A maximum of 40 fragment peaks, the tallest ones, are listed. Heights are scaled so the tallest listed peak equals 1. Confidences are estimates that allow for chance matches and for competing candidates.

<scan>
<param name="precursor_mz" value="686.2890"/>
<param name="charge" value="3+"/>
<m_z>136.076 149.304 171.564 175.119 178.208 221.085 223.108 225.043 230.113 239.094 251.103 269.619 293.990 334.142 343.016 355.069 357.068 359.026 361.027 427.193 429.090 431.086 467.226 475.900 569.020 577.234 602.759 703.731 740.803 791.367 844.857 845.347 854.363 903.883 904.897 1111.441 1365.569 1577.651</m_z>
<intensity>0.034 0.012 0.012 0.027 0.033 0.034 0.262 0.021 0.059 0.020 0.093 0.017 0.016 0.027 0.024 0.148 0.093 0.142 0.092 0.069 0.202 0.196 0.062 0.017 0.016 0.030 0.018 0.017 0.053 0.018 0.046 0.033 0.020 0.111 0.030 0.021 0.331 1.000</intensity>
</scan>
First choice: SYTQPDYAYDDRDYER
ID confidence: 0.90
PTMs: none
Formula: C89H121N23O34
From protein: Chromodomain-helicase-DNA-binding protein 1 (LOC113496403, A0A7E5VSS0)
Position in protein: 1779-1794
Taxon: Trichoplusia ni
Annotation: 175.119 [y1], 467.226 [y3], 427.193 [y6++], 1365.569 [y10], 740.803 [y11++], 1577.651 [y12], 903.883 [y14++], 251.103 [b2], 334.142 [b3-H2O], 223.108 [a2], 230.113 [internal TQ], 136.076 [imm(Y)]

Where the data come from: Species listed for the study: Spodoptera frugiperda and Trichoplusia ni. Experimental condition: strain: High Five; material: cells; extract: tryptic peptides, high pH reversed-phase prefractionated; method: MaxQuant Andromeda peak list, HCD FTMS. The peptides come from proteins digested with trypsin. Note that fragments of known charge are reported as if singly charged.